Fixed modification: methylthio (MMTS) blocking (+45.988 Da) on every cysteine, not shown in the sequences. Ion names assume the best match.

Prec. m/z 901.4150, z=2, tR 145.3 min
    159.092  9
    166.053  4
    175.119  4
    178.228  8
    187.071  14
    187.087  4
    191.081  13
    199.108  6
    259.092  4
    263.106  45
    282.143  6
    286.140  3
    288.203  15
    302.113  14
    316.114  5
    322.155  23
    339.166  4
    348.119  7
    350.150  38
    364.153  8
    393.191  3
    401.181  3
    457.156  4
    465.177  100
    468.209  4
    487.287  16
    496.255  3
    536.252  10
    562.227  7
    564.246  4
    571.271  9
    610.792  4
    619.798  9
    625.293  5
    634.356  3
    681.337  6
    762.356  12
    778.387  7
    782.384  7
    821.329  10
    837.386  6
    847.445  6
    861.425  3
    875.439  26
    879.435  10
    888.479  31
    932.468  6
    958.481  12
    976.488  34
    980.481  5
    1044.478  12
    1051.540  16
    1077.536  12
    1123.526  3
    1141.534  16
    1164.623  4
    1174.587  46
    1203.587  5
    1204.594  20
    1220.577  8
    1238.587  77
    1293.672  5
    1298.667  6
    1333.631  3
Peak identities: W immonium 159.092 | y1+ 166.053 | y2-CH4SO+ 199.108 | y2+ 263.106 | internal WD 302.113 | a2+ 322.155 | b2+ 350.150 | y3+ 364.153 | internal WDV 401.181 | b3+ 465.177 | internal PPPGF 496.255 | a4+ 536.252 | b4+ 564.246 | y10++ 571.271 | y11-H2O++ 610.792 | y11++ 619.798 | internal PPPGFE 625.293 | internal PGFEHI 681.337 | b7-H2O+ 837.386 | y9-CH4SO+ 980.481 | y9+ 1044.478 | y10-CH4SO+ 1077.536 | y10-H2O+ 1123.526 | y10+ 1141.534 | y11-CH4SO+ 1174.587 | y11-H2O+ 1220.577 | y11+ 1238.587
Best candidate: YWDVPPPGFEHITPM(ox), probability 0.90; or YWDVPPPGFEHITP(ox)M, probability 0.05
Modified residues: oxidation on M15
Molecular formula: C86H116N18O23S
Precursor mass error: -1.5 ppm
Share of listed intensity explained: 58%
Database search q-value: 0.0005
Protein match: Splicing factor U2AF 65 kDa subunit (U2af2, P26369)
Species: Mus musculus

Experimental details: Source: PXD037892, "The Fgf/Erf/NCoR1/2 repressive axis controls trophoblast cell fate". The sample analysed here came from Mus musculus. Sample details: strain: TSGFP trophoblast stem cell line; material: trophoblast stem cells; genotype: Tbl1x-3xFlag overexpression; treatment: PD0325901; dose: 3 µM; extract: anti-FLAG co-immunoprecipitation of nuclear extract, on-bead digest; method: Orbitrap Fusion Lumos. The protein sample was treated with trypsin for digestion. These are HCD spectra.